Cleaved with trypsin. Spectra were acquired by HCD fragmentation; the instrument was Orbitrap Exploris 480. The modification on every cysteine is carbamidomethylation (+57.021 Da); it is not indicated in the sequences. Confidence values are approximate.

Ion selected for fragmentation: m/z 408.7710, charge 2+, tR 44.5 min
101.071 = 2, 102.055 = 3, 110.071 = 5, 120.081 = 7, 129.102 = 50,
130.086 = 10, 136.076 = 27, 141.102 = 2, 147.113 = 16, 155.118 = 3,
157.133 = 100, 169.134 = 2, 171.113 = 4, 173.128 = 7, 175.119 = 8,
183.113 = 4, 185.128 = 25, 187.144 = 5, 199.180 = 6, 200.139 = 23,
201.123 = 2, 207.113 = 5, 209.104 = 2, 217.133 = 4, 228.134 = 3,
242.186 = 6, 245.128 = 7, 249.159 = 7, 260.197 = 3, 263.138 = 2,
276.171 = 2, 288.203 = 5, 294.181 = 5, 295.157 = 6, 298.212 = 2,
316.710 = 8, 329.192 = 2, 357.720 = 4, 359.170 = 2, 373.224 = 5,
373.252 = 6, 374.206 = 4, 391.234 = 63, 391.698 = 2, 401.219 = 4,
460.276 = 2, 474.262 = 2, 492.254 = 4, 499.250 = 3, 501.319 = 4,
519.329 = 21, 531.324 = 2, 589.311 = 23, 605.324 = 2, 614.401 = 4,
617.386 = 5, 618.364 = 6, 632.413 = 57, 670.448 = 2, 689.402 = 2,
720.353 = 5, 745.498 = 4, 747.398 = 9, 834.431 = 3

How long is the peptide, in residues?
The peptide is 7 residues long.

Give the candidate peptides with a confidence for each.
AIIKPFK, 99%

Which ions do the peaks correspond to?
y1 at 147.113; y2 at 294.181; y3 at 391.234; y4 at 519.329; y5 at 632.413; y5^2 at 316.710; y6 at 745.498; y6^2 at 373.252; b2 at 185.128; b3 at 298.212; y1-H2O at 129.102; y1-NH3 at 130.086; y2-H2O at 276.171; y3-H2O at 373.224; y3-NH3 at 374.206; y4-H2O at 501.319; a2 at 157.133; internal PF-CO at 217.133; internal IK at 242.186; internal PF at 245.128; imm. F at 120.081

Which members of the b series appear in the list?
b2 and b3.

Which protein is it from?
DUF1015 domain-containing protein (BT_1151, Q8A8L6, Bacteroides thetaiotaomicron), residues 2 to 8 (shared; other genes: 9).

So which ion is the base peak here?
m/z 157.133 is labelled a2, which refers to the first 2 residues (AI), charge 1+, minus CO.